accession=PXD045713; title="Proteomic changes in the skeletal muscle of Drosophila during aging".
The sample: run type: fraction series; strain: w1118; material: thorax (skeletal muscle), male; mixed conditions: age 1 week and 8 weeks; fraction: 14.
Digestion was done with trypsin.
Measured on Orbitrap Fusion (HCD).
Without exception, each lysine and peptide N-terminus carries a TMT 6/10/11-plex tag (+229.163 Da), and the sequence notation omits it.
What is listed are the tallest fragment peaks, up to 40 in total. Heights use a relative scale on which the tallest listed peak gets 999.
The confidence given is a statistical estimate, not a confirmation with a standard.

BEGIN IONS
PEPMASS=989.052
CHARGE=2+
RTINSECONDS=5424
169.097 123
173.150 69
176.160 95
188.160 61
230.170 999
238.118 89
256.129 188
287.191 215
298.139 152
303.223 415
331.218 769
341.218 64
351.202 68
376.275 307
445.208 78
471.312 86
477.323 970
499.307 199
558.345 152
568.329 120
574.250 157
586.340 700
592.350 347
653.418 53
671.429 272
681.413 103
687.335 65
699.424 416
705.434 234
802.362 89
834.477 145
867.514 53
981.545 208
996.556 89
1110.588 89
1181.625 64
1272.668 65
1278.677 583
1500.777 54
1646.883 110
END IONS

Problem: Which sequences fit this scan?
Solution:
1) TPASLPAEFEIDTK 99%

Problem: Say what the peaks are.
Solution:
ion	m/z
y_1	376.275
y_2	477.323
y_3	592.350
y_4	705.434
y_5	834.477
y_6	981.545
y_7	1110.588
y_8	1181.625
y_9	1278.677
y_13	1646.883
b_1	331.218
b_3	499.307
b_4	586.340
b_5	699.424
b_7	867.514
b_8	996.556
b_10	1272.668
b_12	1500.777
b_4-H2O	568.329
b_5-H2O	681.413
a_1	303.223
a_3	471.312
a_4	558.345
a_5	671.429
internal PA	169.097
internal PAS-H2O	238.118
internal PAS	256.129
internal PAE	298.139
internal PAEF	445.208
internal PAEFE	574.250
internal PAEFEI	687.335
whole tag	230.170

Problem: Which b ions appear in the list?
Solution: b1, b3, b4, b5, b7, b8, b10 and b12.

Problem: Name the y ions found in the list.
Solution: y1, y2, y3, y4, y5, y6, y7, y8, y9 and y13.

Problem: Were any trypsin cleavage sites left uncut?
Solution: No, none.

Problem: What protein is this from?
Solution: Filamin-A (cher, Q9VEN1), residues 1141 to 1154.